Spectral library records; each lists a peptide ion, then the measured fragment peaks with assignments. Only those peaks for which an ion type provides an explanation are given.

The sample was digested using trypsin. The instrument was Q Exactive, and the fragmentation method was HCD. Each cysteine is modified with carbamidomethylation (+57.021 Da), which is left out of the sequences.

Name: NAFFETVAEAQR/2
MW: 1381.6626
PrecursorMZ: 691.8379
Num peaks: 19
120.081 100 immonium F
158.092 60 a2
175.119 11 y1
186.087 56 b2
267.150 31 FF-28 internal
295.144 14 FF internal
315.145 7 b3-18
316.129 12 b3-17
333.155 76 b3
374.215 26 y3
486.231 7 y4-17
503.257 17 y4
557.264 7 y5-17
574.293 53 y5
673.361 28 y6
774.409 70 y7
903.450 57 y8
1050.523 77 y9
1197.589 30 y10
Est. probability: 0.99

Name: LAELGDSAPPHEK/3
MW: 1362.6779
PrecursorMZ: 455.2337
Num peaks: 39
129.103 5 y1-18
130.087 2 y1-17
131.081 2 SA-28 internal
147.113 2 y1
157.134 26 a2
159.077 2 SA internal
173.092 5 AE-28 internal
185.129 22 b2
201.088 9 AE internal
215.139 12 EL-28 internal
225.123 4 EL-18 internal
235.119 7 PH internal
242.078 6 GDS-18 internal
243.134 2 EL internal
258.145 5 y2-18
260.088 4 GDS internal
267.109 7 HE internal
276.156 5 y2
286.140 5 LGD internal
304.164 23 y5^2
314.172 12 b3
339.682 2 y6^2
413.216 18 y3
427.256 4 b4
461.214 5 PPHE internal
469.223 3 y9^2
510.268 27 y4
525.766 4 y10^2
581.289 4 b6-18
589.310 6 y5-18
599.299 4 b6
607.322 100 y5
668.325 5 b7-18
678.359 10 y6
686.337 4 b7
765.390 15 y7
880.422 4 y8
937.442 23 y9
1050.530 4 y10
Est. probability: 0.99

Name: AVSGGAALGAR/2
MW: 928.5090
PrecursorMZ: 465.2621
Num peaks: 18
143.119 38 a2
171.114 15 b2
175.120 4 y1
202.084 1 SGG internal
246.158 1 y2
258.147 2 b3
273.121 2 SGGA internal
303.178 6 y3
371.203 1 y9-18^2
416.265 7 y4
425.219 1 b6-18
487.301 12 y5
558.336 5 y6
615.358 11 y7
672.381 18 y8
741.402 2 y9-18
742.392 2 y9-17
759.414 100 y9
Est. probability: 0.99

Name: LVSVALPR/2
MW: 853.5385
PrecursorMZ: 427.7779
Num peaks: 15
159.113 4 VS-28 internal
175.119 3 y1
185.165 39 a2
187.108 4 VS internal
213.160 13 b2
255.146 8 y2-17
258.145 3 SVA internal
272.173 6 y2
282.182 4 b3-18
300.192 3 b3
385.255 3 y3
456.294 21 y4
555.363 9 y5
642.394 100 y6
741.462 7 y7
Est. probability: 0.99

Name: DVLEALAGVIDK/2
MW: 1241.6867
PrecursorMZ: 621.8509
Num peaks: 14
187.107 100 a2
215.102 61 b2
228.134 13 AGV internal
243.134 21 LE internal
262.139 21 y2
314.171 14 LEA internal
328.186 19 b3
375.223 27 y3
531.312 32 y5
602.348 35 y6
715.432 22 y7
786.470 31 y8
915.509 46 y9
1028.597 28 y10
Est. probability: 0.99